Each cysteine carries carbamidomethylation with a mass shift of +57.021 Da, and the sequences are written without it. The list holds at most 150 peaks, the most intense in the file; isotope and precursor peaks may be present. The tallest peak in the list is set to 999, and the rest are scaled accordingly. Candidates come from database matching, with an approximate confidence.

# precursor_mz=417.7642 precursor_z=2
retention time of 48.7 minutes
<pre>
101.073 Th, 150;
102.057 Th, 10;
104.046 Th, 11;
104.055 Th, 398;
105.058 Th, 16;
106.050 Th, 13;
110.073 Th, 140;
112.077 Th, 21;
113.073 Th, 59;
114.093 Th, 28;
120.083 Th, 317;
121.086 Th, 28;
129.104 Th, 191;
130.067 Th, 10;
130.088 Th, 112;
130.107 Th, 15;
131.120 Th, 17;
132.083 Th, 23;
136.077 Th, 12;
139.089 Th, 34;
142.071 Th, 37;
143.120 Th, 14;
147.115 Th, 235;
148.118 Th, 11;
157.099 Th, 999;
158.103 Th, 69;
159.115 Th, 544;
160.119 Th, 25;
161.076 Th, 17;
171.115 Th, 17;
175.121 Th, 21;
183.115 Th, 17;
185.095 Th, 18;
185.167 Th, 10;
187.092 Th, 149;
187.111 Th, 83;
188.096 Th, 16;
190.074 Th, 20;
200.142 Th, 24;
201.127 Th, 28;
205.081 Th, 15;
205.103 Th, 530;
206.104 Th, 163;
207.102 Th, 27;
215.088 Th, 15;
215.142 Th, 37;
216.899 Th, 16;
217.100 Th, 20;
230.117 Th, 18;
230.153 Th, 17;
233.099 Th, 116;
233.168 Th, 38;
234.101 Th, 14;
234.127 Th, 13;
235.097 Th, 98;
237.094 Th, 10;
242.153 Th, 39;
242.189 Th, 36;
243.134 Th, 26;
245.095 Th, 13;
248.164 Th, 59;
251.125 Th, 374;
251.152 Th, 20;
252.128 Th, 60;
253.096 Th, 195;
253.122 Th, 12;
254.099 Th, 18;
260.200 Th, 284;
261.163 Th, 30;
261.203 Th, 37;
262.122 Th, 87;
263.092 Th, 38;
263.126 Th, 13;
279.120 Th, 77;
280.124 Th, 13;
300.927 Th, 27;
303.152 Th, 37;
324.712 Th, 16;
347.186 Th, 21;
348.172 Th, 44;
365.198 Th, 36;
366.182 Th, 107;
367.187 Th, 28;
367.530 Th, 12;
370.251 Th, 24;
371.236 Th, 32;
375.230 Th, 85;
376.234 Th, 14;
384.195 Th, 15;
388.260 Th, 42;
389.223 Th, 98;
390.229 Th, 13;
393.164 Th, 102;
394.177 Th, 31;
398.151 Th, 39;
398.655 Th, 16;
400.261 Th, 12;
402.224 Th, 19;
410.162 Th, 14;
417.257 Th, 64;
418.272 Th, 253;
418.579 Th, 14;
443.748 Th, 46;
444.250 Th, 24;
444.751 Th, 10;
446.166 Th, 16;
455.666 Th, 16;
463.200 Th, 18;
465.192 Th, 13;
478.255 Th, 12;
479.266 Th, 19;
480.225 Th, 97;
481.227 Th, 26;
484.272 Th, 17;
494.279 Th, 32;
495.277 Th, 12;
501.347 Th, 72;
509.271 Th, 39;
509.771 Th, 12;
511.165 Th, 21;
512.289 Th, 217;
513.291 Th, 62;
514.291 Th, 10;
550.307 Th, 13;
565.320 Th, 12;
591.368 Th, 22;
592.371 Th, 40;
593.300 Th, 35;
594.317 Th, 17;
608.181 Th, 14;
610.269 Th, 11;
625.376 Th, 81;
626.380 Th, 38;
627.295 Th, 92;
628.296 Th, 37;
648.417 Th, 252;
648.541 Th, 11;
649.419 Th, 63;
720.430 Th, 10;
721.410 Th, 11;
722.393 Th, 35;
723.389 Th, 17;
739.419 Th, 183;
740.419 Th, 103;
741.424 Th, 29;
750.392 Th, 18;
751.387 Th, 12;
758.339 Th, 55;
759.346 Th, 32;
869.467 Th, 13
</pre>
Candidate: SVFLQLK - 95%
Formula: C40H67N9O10
Calculated monoisotopic mass: 833.5011 Da
Explained intensity: 27%
Bond coverage: 5 of 6
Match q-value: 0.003
From protein: Uncharacterized protein (CKN69_04950, A0A7Z8G4M2)
Residues: 84-90
Organism: Carnobacterium divergens
Precursor neutral mass: 833.514 Da
Order not shown by the fragments: S1-V2
Identified fragments: 159.115 = a2, 120.083 = imm. F, 260.200 = y2, 648.417 = y5, 147.115 = y1, 129.104 = y1-H2O, 101.073 = imm. Q, 130.088 = y1-NH3, 389.223 = int. FLQ, 187.111 = b2, 501.347 = y4, 649.419 = y5 M+1, 388.260 = y3, 261.203 = y2 M+1, 242.189 = y2-H2O, 371.236 = y3-NH3, 121.086 = imm. F M+1, 160.119 = a2 M+1, 370.251 = y3-H2O, 324.712 = y5++, 130.107 = y1-H2O M+1, 390.229 = int. FLQ M+1, 148.118 = y1 M+1
Likely interfering peptide: TMMFNIHDLK (3+), giving 233.099 = b2, 375.230 = y3, 512.289 = y4, 625.376 = y5, 739.419 = y6

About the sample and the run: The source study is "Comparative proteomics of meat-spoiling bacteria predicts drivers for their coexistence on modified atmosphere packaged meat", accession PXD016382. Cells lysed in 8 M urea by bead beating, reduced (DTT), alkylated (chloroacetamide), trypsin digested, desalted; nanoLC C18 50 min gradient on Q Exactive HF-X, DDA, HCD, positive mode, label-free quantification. enzyme=trypsin. Instrument and fragmentation method: Q Exactive HF-X, HCD.